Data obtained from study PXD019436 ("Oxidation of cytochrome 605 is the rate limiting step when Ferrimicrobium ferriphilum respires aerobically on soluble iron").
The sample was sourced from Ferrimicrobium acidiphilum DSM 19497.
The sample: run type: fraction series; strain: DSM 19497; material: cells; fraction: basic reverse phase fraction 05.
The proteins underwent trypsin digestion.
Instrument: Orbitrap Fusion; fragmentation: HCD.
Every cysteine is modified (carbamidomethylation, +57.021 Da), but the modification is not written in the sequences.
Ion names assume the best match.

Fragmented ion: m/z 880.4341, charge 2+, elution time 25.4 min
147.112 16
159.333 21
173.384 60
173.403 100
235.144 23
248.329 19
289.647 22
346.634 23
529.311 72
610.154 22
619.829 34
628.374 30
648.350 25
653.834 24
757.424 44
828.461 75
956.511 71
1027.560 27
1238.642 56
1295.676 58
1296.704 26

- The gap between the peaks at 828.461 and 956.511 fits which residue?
  It works out to 128.050, which fits glutamine (Q) (residue mass 128.059).

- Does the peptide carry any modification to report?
  Negative.

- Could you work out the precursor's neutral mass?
  M = (m/z − 1.00728) × 2 = 1758.854 Da.

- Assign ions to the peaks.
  {"529.31": "y5", "628.37": "y6", "757.42": "y7", "828.46": "y8", "956.51": "y9", "1027.56": "y10", "1238.64": "y12", "619.83": "y12++", "1295.68": "y13", "648.35": "y13++", "235.14": "a2"}

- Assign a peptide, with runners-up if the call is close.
  - VYDSGPNAQAEVGPVTR [near certain]